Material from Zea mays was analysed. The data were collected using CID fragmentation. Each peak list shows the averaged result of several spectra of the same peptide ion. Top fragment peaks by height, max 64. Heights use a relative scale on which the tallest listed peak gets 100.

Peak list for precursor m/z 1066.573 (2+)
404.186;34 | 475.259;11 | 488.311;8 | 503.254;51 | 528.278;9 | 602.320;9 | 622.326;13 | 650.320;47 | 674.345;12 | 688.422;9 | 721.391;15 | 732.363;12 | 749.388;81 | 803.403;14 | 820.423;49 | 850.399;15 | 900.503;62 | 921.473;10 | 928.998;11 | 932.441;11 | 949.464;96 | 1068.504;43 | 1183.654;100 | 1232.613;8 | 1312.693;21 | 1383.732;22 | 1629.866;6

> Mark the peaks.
[(488.311, "y4"), (688.422, "y6 +TV"), (900.503, "y8 +PD"), (1183.654, "y11 +PSV"), (1312.693, "y12 +E"), (1383.732, "y13 +A"), (1629.866, "y15 +FV"), (928.998, "y17^2+ +QV"), (404.186, "b3 +FQQ"), (503.254, "b4 +V"), (650.320, "b5 +F"), (749.388, "b6 +V"), (820.423, "b7 +A"), (949.464, "b8 +E"), (1232.613, "b11 +PSV"), (732.363, "b6-17"), (803.403, "b7-17"), (932.441, "b8-17"), (475.259, "a4"), (622.326, "a5"), (721.391, "a6"), (921.473, "a8")]

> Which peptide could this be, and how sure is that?
FQQVFVAEPSVPDTVSILR (confidence 0.99)

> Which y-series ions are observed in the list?
y4, y6, y8, y11, y12, y13, y15 and y17.

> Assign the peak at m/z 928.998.
Identity of m/z 928.998: y17^2+ - the last 17 residues (QVFVAEPSVPDTVSILR), charge 2+.